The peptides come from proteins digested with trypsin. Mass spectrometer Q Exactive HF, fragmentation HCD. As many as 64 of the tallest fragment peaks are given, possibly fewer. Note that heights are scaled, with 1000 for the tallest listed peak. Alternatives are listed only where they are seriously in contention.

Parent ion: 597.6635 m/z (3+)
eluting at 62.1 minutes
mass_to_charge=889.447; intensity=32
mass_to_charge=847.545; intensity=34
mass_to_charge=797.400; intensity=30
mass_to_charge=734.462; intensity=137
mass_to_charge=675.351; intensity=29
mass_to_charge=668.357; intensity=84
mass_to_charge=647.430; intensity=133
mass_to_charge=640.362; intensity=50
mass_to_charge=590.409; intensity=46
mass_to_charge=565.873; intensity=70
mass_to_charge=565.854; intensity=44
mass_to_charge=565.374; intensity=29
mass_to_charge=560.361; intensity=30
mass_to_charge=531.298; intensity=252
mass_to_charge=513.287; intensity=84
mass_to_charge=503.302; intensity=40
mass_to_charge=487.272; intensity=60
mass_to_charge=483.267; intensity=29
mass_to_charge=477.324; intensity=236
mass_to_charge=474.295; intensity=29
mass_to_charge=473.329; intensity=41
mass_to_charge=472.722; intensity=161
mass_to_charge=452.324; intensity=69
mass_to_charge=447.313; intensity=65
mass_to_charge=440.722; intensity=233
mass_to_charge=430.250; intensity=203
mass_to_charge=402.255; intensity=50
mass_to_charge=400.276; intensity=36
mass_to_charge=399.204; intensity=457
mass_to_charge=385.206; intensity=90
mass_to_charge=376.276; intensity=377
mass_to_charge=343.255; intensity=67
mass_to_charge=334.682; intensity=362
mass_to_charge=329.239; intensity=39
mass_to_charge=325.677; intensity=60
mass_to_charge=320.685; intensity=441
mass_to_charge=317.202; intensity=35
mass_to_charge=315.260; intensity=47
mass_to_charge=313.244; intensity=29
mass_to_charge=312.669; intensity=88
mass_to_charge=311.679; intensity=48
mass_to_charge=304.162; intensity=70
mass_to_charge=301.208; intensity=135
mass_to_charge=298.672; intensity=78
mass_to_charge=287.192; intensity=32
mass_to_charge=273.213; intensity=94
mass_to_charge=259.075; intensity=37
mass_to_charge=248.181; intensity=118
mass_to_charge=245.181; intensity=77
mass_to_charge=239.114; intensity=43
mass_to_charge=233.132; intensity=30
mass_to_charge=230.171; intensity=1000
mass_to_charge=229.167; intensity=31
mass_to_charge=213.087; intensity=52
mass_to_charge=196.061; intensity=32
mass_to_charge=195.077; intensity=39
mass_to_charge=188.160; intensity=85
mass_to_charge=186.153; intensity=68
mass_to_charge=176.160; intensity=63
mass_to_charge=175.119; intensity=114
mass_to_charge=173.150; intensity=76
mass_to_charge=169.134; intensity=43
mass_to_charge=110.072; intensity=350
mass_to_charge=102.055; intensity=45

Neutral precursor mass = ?
Neutral mass = 3 × (m/z − 1.00728) = 1789.969 Da.

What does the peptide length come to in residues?
Residues: 12.

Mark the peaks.
376.28,y1
477.32,y2
590.41,y3
647.43,y4
734.46,y5
847.55,y6
301.21,b1
430.25,b2
531.30,b3
668.36,b4
334.68,b4 2+
797.40,b5
399.20,b5 2+
472.72,b6 2+
287.19,y3-NH3 2+
513.29,b3-H2O
325.68,b4-H2O 2+
273.21,a1
402.26,a2
503.30,a3
640.36,a4
239.11,int. TH
102.06,Imm-E
110.07,Imm-H
230.17,whole tag

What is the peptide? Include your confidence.
(tmt)-AETHEM(ox)ISGLTK(tmt)
Conf.: 0.99
Other candidates: none found